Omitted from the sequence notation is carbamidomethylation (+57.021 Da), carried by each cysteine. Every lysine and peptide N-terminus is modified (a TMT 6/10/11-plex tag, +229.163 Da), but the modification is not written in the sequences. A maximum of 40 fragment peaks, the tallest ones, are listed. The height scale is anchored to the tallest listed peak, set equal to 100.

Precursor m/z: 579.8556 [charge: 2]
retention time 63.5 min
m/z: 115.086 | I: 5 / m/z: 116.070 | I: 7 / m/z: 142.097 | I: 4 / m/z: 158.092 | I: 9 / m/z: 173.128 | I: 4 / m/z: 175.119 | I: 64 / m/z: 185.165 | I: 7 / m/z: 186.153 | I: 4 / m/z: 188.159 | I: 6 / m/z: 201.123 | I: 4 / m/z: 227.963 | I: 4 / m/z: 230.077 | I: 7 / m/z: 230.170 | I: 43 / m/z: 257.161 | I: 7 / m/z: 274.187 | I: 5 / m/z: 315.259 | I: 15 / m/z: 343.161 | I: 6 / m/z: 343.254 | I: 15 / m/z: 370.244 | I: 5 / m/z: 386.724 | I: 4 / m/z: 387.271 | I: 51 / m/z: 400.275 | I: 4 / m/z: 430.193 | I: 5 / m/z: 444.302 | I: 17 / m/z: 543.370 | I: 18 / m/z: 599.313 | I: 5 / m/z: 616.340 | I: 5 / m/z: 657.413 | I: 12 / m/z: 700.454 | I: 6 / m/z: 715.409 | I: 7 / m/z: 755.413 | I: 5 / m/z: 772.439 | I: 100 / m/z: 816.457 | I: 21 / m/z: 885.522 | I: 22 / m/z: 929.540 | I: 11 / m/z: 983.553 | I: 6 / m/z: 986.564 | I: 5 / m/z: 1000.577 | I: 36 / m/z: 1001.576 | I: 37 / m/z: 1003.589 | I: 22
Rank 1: LTVNDLVR
Est. probability: 99%
Intensity explained: 73%; Bonds covered: 7 of 7; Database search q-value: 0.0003; Observed mass: 1157.697 Da; Order not fixed by the main ion series: none
Labelled peaks:
- y(1), 175.119
- y(2), 274.187
- y(3), 387.271
- y(5), 616.340
- y(6), 715.409
- y(7), 816.457
- b(1), 343.254
- b(2), 444.302
- b(3), 543.370
- b(4), 657.413
- b(5), 772.439
- b(6), 885.522
- y(1)-NH3, 158.092
- y(2)-NH3, 257.161
- y(3)-NH3, 370.244
- y(5)-NH3, 599.313
- b(5)-NH3, 755.413
- a(1), 315.259
- int(TV-CO), 173.128
- int(TV), 201.123
- int(ND), 230.077
- int(NDL), 343.161
- int(TVND), 430.193
- tag ion, 230.170

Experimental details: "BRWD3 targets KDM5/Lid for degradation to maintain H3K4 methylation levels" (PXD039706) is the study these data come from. The biological material was derived from Drosophila melanogaster. The digestion used trypsin. MS instrument: Orbitrap Fusion | fragmentation: HCD.